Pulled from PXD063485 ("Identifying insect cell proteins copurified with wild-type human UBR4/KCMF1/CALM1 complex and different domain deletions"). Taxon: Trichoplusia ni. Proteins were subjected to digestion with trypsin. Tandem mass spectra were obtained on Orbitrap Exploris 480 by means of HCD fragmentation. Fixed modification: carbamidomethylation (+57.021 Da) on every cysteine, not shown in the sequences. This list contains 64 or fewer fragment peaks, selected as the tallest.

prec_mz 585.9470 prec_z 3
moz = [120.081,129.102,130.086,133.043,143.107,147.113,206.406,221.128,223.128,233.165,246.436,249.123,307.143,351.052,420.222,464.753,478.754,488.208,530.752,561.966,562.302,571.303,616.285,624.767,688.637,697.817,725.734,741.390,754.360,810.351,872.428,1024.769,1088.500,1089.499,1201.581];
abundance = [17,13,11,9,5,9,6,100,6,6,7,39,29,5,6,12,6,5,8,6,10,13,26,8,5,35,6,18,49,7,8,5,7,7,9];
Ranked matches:
1) TFLYGARHECTICK (99%)
Modifications: only the fixed ones
Monoisotopic mass: 1754.8232 Da
Precursor mass error: -2.3 ppm
Intensity explained: 67%
Bond coverage: 7 of 13
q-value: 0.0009
Protein: Zinc finger protein Xfin-like (LOC113492953, A0A7E5VE32)
Protein positions: 858-871
Protein's organism: Trichoplusia ni
Interpreted peaks: 147.113 y1 | 307.143 y2 | 420.222 y3 | 810.351 y6 | 616.285 y10^2+ | 697.817 y11^2+ | 754.360 y12^2+ | 249.123 b2 | 129.102 y1-18 | 130.086 y1-17 | 221.128 a2 | 120.081 F immonium | 133.043 C(cam) immonium